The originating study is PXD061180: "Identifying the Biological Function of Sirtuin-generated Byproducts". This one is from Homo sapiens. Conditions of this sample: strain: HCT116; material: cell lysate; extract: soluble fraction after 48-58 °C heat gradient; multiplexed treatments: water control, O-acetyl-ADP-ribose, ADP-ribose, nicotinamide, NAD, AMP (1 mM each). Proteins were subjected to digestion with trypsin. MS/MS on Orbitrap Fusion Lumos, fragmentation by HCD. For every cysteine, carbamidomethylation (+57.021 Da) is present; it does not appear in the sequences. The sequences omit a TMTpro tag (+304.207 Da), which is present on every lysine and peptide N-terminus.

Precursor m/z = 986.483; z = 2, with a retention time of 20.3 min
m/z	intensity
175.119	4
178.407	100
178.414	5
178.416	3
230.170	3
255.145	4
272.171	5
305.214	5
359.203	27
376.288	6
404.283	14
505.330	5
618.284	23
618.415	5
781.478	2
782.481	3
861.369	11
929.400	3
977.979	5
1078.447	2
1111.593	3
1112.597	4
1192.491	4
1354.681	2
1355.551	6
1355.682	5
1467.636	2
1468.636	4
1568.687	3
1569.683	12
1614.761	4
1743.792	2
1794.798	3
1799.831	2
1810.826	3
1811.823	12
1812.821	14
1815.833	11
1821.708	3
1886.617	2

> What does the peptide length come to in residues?
15 residues.

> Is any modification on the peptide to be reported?
No modifications to list.

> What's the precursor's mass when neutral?
The expression (m/z − 1.00728) × 2 evaluates to 1970.951 Da.

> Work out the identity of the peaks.
mz,ion
175.119,y1
255.145,y2-17
272.171,y2
305.214,tag ion
359.203,y3
376.288,a1
404.283,b1
505.330,b2
618.284,y6
618.415,b3
781.478,b4
861.369,y8
1111.593,b7
1112.597,b7 13C
1354.681,b9
1467.636,y13
1468.636,y13 13C
1568.687,y14

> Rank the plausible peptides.
VTLYNTDQDGSDSPR
Reliability: high

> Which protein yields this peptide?
Forkhead box protein J3 (FOXJ3, Q9UPW0), residues 211 to 225.

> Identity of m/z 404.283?
At m/z 404.283 the ion is b1, which denotes the first residue (V), charge 1+.

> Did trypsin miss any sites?
None.

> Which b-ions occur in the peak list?
b1, b2, b3, b4, b7 and b9.